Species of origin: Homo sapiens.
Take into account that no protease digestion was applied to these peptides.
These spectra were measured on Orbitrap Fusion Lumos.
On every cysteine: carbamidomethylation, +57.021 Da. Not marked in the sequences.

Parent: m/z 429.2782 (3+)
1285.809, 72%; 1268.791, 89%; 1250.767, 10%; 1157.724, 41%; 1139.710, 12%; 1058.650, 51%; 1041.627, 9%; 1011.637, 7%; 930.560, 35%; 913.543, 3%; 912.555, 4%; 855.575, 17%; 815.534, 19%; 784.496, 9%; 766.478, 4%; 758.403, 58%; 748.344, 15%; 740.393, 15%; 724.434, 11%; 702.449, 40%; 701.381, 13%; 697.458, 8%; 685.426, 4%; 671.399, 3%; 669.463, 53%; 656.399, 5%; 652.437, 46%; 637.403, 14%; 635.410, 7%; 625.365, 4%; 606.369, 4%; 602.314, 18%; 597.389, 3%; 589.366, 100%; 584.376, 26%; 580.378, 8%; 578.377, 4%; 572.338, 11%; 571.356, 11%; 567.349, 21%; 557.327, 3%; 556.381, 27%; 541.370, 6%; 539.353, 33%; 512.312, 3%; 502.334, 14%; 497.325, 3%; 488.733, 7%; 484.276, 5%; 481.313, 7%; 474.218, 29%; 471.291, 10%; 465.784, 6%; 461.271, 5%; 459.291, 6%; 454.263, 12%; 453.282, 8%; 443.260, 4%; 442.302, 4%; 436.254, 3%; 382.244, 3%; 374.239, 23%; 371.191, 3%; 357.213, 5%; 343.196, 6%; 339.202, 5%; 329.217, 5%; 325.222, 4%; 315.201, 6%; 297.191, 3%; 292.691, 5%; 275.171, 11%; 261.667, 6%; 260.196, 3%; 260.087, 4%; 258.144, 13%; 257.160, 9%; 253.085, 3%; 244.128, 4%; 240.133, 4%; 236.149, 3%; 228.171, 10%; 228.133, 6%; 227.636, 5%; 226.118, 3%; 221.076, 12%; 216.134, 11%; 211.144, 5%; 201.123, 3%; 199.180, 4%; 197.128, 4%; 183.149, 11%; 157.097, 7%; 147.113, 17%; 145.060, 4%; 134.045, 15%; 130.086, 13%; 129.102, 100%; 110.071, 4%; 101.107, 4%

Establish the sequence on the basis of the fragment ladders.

Precursor record: m/z 429.2782 | charge 3+ | neutral mass 1284.813 Da.

For the y series, read from the C-terminus and start from water plus a proton (19.018):
y1 147.113: +128.095 = K
y2 275.171: +128.058 = Q
y3 374.239: +99.068 = V
y4 502.334: +128.095 = K
y5 589.366: +87.032 = S
y6 702.449: +113.083 = L/I
y7 815.534: +113.085 = L/I
y8 930.560: +115.026 = D
y9 1058.650: +128.090 = K
y10 1157.724: +99.074 = V
Remainder from the last y ion to MH+: 128.10 = K

From a start of one proton (1.007), the b ions read from the N-terminal end:
b2 228.171: +227.164 = a mass that would fit K + V
b4 471.291: +243.120 = a mass that would fit D + K, or G + W, or R + S
b5 584.376: +113.085 = L/I
b6 697.458: +113.082 = L/I
b7 784.496: +87.038 = S
b(n) 1139.710: +355.214 = a gap of unknown composition
From the last b ion to the whole peptide (MH+ - H2O): 128.10 = K

Peptide match KVKDILSKVQK; calc. mass 1284.813 Da. The mass differences alone cannot distinguish L from I.

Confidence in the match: almost certain, 99%
Matched peaks:
| m/z | ion |
|---|---|
| 147.113 | y1 |
| 275.171 | y2 |
| 374.239 | y3 |
| 502.334 | y4 |
| 589.366 | y5 |
| 702.449 | y6 |
| 815.534 | y7 |
| 930.560 | y8 |
| 465.784 | y8²⁺ |
| 1058.650 | y9 |
| 1157.724 | y10 |
| 228.171 | b2 |
| 471.291 | b4 |
| 236.149 | b4²⁺ |
| 584.376 | b5 |
| 292.691 | b5²⁺ |
| 697.458 | b6 |
| 784.496 | b7 |
| 1139.710 | b10 |
| 129.102 | y1-H2O |
| 130.086 | y1-NH3 |
| 257.160 | y2-H2O |
| 258.144 | y2-NH3 |
| 357.213 | y3-NH3 |
| 571.356 | y5-H2O |
| 572.338 | y5-NH3 |
| 685.426 | y6-NH3 |
| 912.555 | y8-H2O |
| 1041.627 | y9-NH3 |
| 211.144 | b2-NH3 |
| 453.282 | b4-H2O |
| 454.263 | b4-NH3 |
| 227.636 | b4-NH3²⁺ |
| 567.349 | b5-NH3 |
| 766.478 | b7-H2O |
| 497.325 | b9-H2O²⁺ |
| 101.107 | a1 |
| 556.381 | a5 |
| 669.463 | a6 |
| 1285.809 | precursor |
| 201.123 | internal LS |
| 216.134 | internal SK |
| 228.133 | internal VQ |
| 244.128 | internal KD |
| 297.191 | internal SKV-H2O |
| 315.201 | internal SKV |
| 329.217 | internal LSK |
| 343.196 | internal VKD |
| 442.302 | internal ILSK |
| 443.260 | internal SKVQ |